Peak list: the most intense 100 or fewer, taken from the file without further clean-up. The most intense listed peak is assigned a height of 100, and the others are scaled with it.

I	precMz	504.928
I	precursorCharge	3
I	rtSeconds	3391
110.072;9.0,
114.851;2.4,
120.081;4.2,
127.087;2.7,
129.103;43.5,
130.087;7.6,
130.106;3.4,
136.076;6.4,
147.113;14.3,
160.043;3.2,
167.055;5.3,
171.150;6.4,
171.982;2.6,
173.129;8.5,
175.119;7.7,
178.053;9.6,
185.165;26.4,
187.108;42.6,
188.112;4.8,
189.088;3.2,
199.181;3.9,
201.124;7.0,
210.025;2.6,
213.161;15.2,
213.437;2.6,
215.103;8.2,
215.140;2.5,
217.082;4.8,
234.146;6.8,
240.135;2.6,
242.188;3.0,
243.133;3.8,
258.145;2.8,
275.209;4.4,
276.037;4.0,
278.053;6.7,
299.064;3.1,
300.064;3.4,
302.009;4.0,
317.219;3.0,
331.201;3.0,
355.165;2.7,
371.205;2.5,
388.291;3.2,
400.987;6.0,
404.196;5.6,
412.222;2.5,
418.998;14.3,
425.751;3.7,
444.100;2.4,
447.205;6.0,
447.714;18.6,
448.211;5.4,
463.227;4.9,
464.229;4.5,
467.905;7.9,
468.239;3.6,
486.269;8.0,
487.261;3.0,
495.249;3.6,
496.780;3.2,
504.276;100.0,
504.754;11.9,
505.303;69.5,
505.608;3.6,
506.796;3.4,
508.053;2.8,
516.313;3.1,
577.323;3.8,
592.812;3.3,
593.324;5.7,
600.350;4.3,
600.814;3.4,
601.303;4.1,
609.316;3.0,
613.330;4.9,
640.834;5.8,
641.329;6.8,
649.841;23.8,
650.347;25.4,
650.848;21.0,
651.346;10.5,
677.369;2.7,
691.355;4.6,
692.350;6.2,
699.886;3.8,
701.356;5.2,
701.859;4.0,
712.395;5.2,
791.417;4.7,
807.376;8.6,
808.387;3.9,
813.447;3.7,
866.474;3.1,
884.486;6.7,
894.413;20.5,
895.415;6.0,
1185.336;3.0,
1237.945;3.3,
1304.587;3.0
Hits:
  DVNGDKATVELHSK | 0.99
Theoretical neutral mass: 1511.7580 Da
Source protein: Transcription elongation factor SPT5 (SPT5, P27692)
Protein positions: 821-834
Species: Saccharomyces cerevisiae
Measured neutral mass: 1511.762 Da
Residues whose order the peaks leave open: D1-V2, G4-D5, E10-L11
Fragment annotation:
129.103  y1-H2O
187.108  a2
650.347  y12 2+ isotope
649.841  y12 2+
650.848  y12 2+ 2nd isotope
147.113  y1
651.346  y12 2+ 3rd isotope
110.072  imm(H)
215.103  b2
130.087  y1-NH3
641.329  y12-NH3 2+
234.146  y2
884.486  y8
640.834  y12-H2O 2+
712.395  y6
613.330  y5
188.112  a2 isotope
813.447  y7
130.106  y1-H2O isotope
506.796  y9 2+
592.812  y11 2+
866.474  y8-H2O
371.205  y3

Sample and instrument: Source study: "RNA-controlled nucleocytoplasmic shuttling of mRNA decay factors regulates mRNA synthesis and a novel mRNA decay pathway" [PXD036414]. Sample species: Saccharomyces cerevisiae. Recorded for this sample: treatment: anti-FLAG pull-down (bait Xrn1-FLAG); extract: SDS-PAGE in-gel tryptic digest. Proteins were subjected to digestion with trypsin. The instrument in this experiment was Q Exactive; ions were fragmented by HCD.